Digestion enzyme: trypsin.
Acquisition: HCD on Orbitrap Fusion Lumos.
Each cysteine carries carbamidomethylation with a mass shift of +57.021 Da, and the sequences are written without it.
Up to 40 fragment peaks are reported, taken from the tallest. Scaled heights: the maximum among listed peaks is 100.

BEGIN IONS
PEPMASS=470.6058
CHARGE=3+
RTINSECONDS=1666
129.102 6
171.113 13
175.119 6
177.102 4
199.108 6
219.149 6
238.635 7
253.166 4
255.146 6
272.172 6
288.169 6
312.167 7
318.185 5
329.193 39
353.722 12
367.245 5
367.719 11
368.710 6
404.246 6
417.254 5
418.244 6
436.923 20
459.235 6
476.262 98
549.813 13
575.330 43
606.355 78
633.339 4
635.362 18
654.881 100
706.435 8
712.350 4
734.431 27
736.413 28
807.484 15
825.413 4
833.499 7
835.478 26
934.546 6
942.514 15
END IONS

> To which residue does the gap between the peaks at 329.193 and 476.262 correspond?
Gap of 147.069 observed, consistent with residue mass 147.068 for phenylalanine (F).

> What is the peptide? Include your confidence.
TPLRPGGGVVFGPR
Probability: 99%

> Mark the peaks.
y1+	175.119
y2+	272.172
y3+	329.193
y4+	476.262
y4++	238.635
y5+	575.330
y5++	288.169
y10+	942.514
y11++	549.813
y12++	606.355
y13++	654.881
y13+++	436.923
b2+	199.108
b8+	736.413
b8++	368.710
b9+	835.478
b9++	418.244
b10+	934.546
y2-NH3+	255.146
y3-NH3+	312.167
y4-NH3+	459.235
a2+	171.113
a9+	807.484
internal PLR	367.245